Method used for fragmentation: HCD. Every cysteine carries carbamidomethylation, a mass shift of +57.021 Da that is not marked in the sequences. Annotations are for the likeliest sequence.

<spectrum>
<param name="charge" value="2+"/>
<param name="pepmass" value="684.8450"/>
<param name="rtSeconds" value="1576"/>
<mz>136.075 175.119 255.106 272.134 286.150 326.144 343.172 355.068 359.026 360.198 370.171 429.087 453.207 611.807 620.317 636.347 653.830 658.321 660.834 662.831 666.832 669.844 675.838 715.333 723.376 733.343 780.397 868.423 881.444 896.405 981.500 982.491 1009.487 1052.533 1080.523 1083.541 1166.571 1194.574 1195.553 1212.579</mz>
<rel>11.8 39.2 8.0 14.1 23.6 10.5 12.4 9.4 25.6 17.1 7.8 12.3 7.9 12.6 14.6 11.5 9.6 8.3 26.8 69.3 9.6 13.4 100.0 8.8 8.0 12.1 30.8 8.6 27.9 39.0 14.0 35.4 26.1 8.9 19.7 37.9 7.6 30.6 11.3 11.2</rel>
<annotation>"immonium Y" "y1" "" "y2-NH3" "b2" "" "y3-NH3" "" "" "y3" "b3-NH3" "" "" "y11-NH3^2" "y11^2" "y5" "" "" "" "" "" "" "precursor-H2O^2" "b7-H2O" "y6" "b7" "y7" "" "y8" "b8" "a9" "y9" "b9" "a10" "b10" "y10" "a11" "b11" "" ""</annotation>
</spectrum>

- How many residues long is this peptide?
  Residues: 12.

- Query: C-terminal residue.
  That is arginine (R).

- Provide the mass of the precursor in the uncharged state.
  1367.675 Da, the result of (m/z minus 1.00728) times 2.

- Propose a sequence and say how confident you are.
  {"[Acetyl]-SRTTTGSYIANR": "99%"}